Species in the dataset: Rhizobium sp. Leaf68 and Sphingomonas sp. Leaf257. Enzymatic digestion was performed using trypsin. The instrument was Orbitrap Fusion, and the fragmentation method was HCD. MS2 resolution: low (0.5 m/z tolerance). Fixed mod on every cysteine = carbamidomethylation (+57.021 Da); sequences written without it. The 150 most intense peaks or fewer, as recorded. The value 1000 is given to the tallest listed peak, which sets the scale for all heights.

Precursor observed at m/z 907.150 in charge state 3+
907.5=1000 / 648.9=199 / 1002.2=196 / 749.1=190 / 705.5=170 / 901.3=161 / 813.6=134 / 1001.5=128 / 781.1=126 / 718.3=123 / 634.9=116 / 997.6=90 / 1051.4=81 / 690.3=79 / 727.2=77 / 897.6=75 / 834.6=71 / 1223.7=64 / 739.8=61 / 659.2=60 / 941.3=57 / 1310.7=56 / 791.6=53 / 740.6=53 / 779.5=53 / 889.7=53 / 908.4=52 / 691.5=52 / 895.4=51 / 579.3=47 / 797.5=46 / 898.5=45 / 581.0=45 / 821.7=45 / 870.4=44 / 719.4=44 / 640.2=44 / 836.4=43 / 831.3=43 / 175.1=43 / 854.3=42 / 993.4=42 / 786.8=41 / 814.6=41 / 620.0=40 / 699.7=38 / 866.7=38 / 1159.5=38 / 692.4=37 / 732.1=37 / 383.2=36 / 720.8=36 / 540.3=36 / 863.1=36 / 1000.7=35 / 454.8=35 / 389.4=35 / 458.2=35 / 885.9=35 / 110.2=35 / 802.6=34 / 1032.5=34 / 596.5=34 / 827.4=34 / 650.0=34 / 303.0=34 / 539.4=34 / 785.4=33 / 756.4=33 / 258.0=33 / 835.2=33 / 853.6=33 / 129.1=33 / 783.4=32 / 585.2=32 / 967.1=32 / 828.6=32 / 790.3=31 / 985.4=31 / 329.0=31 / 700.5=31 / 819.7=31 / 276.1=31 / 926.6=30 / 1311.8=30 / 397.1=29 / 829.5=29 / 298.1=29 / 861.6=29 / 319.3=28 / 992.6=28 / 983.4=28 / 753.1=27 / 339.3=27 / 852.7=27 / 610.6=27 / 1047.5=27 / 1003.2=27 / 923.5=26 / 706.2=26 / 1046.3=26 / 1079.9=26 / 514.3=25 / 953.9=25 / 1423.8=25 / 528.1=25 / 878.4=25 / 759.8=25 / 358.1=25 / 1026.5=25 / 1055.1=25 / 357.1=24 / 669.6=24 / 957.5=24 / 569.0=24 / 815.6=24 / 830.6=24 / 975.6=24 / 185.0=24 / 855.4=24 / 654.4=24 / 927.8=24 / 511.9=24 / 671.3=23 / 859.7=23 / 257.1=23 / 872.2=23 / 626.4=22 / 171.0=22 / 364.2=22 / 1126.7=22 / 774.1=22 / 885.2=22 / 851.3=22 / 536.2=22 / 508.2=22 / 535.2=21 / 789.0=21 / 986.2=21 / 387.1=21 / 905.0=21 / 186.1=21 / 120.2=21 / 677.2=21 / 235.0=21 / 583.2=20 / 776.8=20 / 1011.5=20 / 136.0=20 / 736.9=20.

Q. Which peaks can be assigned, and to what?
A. y1 +R = 175.1 | y4 +GLI = 458.2 | y8 = 756.4 | y9 +G = 813.6 | y10 +I = 926.6 | y11 +A = 997.6 | y12 +E = 1126.7 | y13 +P = 1223.7 | y14 +S = 1310.7 | y15 +L = 1423.8 | y16++ +H = 781.1 | y20++ = 1001.5 | y21++ +V = 1051.4 | y26+++ = 834.6 | b3 +MSG = 276.1 | b8 = 718.3 | b12 = 1159.5 | b13++ +H = 648.9 | b14++ +L = 705.5 | b15++ +S = 749.1 | b18++ +PEA = 897.6 | y3-H2O = 383.2 | a8 = 690.3 | parent-H2O+++ = 901.3 | b8 iso1 = 719.4 | y9 iso1 = 814.6 | y14 iso1 = 1311.8

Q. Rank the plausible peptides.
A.
- MSGASGKVPCAIHLSPEAIGGGAIGLIR	0.99

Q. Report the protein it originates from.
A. Phosphogluconate dehydratase (edd, A0A7Y7UPC5, Sphingomonas sanguinis), residues 512 to 539.

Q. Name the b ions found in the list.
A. b3, b8, b12, b13, b14, b15 and b18.

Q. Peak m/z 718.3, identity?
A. That peak, m/z 718.3, is b8: the first 8 residues (MSGASGKV), charge 1+.